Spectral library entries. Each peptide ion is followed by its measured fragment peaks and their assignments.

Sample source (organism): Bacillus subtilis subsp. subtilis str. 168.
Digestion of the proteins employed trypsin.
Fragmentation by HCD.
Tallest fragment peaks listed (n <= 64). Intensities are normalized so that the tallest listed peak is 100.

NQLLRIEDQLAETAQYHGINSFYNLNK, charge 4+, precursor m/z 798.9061
101.0707  28% immonium Q
102.0543  26% immonium E
110.0708  34% immonium H
115.0493  17%
120.0798  47% immonium F
129.1014  100% y1-H2O
132.0756  54%
136.0748  53% immonium Y
145.0958  18% internal TA-CO
147.1117  19% y1
173.0907  19% internal TA
197.1270  18%
200.1008  9% internal AQ
200.1377  18% internal IN-CO
201.0849  8% internal AE
201.1217  17%
209.0535  18%
213.0856  8%
215.1371  27% internal IE-CO
217.0800  13% internal ED-CO
226.0808  53% b2-NH3
226.1169  23%
228.1319  17% internal IN
243.1080  86% b2
243.1322  16% internal IE
244.0905  16% internal DQ
244.1277  14% y2-NH3
245.0743  20% internal ED
261.1533  43% y2
278.1122  8% internal YN
346.1585  36%
356.1904  20% b3
374.2371  17% y3
488.2765  20% y4
556.2925  23%
625.3854  15%
627.3447  13%
651.3392  21% y5
653.8252  16% y11²⁺
740.4181  23%
755.3959  20%
833.4175  8%
840.4954  8%
867.4915  18% b7
868.4925  39%
869.4728  8%
885.4271  30% y15²⁺
949.9426  14% y16²⁺
965.5098  16% b8-NH3
982.5267  52% b8
985.4655  21% y17²⁺
985.9646  43% y17²⁺+i
986.9802  15%
1000.4650  21%
1033.5112  15% y18-NH3²⁺
1093.5455  17% b9-NH3
1110.5853  50% b9
1112.5717  27% y9
1169.5829  34% y10
1170.5922  37% y10+i
1306.6323  24% y11
1307.6516  25%
1469.6813  16% y12
1470.7125  15%
Posterior probability: 0.99

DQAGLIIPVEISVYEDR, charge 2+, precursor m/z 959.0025
101.0707  6% immonium Q
105.1976  5%
110.0709  11%
120.0802  36%
129.0643  6%
129.1016  85%
136.0613  12%
136.0745  8% immonium Y
143.1167  6%
169.0967  12%
169.1319  8%
171.1114  5%
173.1284  8%
175.1177  22% y1
180.3504  7%
183.1485  7%
185.1636  12%
186.1230  8%
197.1280  9%
199.1073  6%
201.1227  14%
213.1583  22%
229.1167  11%
235.0917  5%
240.1319  6%
242.1485  27% internal AGL
243.1320  8%
244.0912  27% b2
245.0765  23%
249.1238  7%
285.1181  6%
298.1398  6%
312.1555  9%
315.1281  8% b3
325.1856  7%
326.1696  7% internal PVE
355.1220  6% b4-NH3
368.1945  7%
372.1503  26% b4
422.5042  6%
457.2403  9% a5
468.2072  7% b5-NH3
485.2301  27% b5
493.0094  7%
598.3117  9% b6
640.3570  7%
881.4213  7% y7
1009.4882  6%
1206.5948  100% y10
1208.5870  29%
1319.6699  30% y11
1432.7540  12% y12
1433.7526  22%
1640.1625  7%
Posterior probability: 0.99

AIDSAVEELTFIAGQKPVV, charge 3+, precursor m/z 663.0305
101.0704  18% immonium Q
102.0546  7% immonium E
103.0537  8%
118.0856  12% y1
120.0801  100% immonium F
129.0652  11% internal AG
129.1014  95%
136.0747  10%
157.1324  92% a2
169.0594  8%
169.1322  26% internal PV-CO
182.0799  9%
185.0541  7%
185.1272  34% b2
186.0860  17% internal GQ
197.1272  32% internal PV
201.1217  8% internal ID-CO
221.1272  8% internal TF-CO
226.0811  7%
229.1149  11% internal ID
233.1635  13%
239.1488  14%
240.1323  31%
249.1213  8% internal TF
256.0909  20% internal DSA-H2O
257.1227  26% internal AGQ
257.1580  8% internal QK
259.0910  10% internal EE
274.1014  15% internal DSA
297.1529  11%
300.1532  13% b3
314.1780  6% internal GQK
314.2085  24% y3
325.2213  7% internal KPV
326.1702  7%
345.1377  7%
354.1364  22%
358.1585  6% internal VEE
369.1727  8% b4-H2O
370.2082  9% internal IAGQ
373.1705  10% internal DSAV
385.2157  13% internal AGQK
387.1854  7% b4
437.2016  9%
440.2103  10% b5-H2O
442.2997  25% y4
444.2066  9%
455.2119  8%
458.2193  11% b5
501.2060  19%
510.3022  7%
557.2916  12% b6
581.3372  14%
600.2709  12%
627.3776  37% y6
631.2508  8%
686.3326  7% b7
698.4159  48% y7
701.3183  7%
811.5023  14% y8
815.3697  18% b8
827.3723  9%
1011.4951  16% b10-H2O
1060.6117  6%
Posterior probability: 0.99